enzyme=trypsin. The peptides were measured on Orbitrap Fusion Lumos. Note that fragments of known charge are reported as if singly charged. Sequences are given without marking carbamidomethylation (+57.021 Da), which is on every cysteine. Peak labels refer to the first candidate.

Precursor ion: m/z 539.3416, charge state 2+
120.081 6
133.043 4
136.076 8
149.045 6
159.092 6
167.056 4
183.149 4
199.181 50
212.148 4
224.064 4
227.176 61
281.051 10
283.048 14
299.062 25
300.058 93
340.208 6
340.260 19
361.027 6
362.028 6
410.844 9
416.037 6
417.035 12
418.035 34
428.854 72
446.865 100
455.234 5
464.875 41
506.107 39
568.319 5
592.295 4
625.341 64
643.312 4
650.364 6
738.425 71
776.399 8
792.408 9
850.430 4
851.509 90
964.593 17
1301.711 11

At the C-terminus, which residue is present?
K (lysine).

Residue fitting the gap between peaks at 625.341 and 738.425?
The two peaks differ by 113.084; this matches leucine or isoleucine (L/I), residue mass 113.084.

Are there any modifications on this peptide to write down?
Yes. Modification(s): a heavy SILAC label on K11.

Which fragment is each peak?
212.15 -> y2 +GK(+8) | 340.21 -> y4 +GA | 455.23 -> y5 +D | 568.32 -> y6 +L | 625.34 -> y7 +G | 738.43 -> y8 +L | 851.51 -> y9 +I | 964.59 -> y10 +L | 227.18 -> b2 +IL | 340.26 -> b3 +I | 199.18 -> a2

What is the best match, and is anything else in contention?
1) ILILGLDGAGK(+8) (99%)

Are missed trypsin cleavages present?
The peptide contains none.

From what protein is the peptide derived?
ADP-ribosylation factor-like protein 1 (ARL1, P40616), residues 20 to 30.

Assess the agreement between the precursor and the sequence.
m/z calculated: 539.3415. Resulting error: +0.1 ppm.

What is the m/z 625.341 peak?
m/z 625.341 is due to y7, that is, the last 7 residues (GLDGAGK), charge 1+.